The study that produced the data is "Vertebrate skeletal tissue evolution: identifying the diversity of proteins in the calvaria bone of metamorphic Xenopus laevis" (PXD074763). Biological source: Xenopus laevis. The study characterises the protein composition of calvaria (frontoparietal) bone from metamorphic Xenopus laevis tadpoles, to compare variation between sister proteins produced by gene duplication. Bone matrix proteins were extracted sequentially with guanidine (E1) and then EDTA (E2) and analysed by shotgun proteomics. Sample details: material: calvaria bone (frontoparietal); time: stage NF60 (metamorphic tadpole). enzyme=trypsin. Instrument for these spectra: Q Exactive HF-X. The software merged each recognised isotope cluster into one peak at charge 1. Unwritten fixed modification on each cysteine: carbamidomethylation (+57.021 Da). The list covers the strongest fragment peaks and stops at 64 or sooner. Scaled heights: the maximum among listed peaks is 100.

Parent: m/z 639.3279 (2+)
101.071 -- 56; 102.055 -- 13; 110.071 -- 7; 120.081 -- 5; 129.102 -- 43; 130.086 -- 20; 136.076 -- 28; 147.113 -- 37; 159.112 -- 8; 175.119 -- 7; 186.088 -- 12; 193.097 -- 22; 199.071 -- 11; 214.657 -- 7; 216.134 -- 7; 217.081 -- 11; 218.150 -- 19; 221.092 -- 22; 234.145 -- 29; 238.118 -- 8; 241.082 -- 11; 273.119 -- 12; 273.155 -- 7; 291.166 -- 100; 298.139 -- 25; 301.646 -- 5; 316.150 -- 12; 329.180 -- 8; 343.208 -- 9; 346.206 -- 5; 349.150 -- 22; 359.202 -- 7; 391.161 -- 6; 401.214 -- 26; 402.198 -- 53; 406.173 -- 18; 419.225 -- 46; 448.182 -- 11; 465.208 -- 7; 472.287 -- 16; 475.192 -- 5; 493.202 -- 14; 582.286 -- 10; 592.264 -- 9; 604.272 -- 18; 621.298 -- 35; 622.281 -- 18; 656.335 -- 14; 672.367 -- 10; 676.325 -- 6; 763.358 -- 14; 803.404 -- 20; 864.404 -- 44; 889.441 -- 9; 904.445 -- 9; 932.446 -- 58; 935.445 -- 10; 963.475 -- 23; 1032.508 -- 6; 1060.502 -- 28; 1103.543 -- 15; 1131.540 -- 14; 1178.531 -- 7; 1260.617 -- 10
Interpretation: SVRPSEFEQAK
Confidence: 99%
Not ruled out: none found
Modifications: none; Formula: C55H88N16O19; Calculated monoisotopic mass: 1276.6412 Da; Share of listed intensity explained: 34%; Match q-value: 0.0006; Taxon: Xenopus laevis; Measured neutral mass: 1276.641 Da
Peak annotations: 147.113: y1, 218.150: y2, 346.206: y3, 935.445: y8, 343.208: b3, 656.335: b6, 803.404: b7, 932.446: b8, 1060.502: b9, 1131.540: b10, 129.102: y1-H2O, 130.086: y1-NH3, 329.180: y3-NH3, 159.112: a2, 904.445: a8, 1032.508: a9, 1103.543: a10, 101.071: imm Q, 102.055: imm E, 120.081: imm F